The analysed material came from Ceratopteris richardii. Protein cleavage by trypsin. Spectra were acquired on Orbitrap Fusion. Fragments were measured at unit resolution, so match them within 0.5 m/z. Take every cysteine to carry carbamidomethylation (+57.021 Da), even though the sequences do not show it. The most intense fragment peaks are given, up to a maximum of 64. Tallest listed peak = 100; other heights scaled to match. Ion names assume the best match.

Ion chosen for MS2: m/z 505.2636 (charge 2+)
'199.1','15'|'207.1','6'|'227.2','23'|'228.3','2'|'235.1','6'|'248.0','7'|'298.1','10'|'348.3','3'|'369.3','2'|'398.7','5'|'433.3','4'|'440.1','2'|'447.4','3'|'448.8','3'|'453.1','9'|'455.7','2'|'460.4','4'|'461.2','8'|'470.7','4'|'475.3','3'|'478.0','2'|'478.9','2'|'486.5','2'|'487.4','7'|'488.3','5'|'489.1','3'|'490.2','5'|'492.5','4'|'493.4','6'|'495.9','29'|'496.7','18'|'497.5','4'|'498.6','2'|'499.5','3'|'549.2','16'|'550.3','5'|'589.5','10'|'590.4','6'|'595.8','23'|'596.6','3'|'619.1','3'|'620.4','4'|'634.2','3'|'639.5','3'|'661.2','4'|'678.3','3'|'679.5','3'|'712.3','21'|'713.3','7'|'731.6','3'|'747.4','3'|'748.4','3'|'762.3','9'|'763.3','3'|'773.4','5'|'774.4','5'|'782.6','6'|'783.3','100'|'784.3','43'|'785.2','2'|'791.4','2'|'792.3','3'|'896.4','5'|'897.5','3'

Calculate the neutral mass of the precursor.
1008.513 Da; that is (m/z − 1.00728) times 2.

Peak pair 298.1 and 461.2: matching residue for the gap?
Gap 163.1: tyrosine (Y), residue mass 163.1.

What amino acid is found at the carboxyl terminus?
Lysine, K.

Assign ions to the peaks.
[(199.1, "a2"), (227.2, "b2"), (248.0, "y2"), (298.1, "b3"), (461.2, "b4"), (490.2, "a5"), (549.2, "y5"), (550.3, "y5 iso1"), (712.3, "y6"), (713.3, "y6 iso1"), (762.3, "b7"), (763.3, "b7 iso1"), (783.3, "y7"), (784.3, "y7 iso1"), (896.4, "y8"), (897.5, "y8 iso1")]

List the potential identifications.
LLAYGEDTK
Posterior probability: 0.99

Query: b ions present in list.
b2, b3, b4 and b7.

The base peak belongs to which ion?
m/z 783.3 = y7; the last 7 residues (AYGEDTK), charge 1+.

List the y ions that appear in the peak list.
y2, y5, y6, y7 and y8.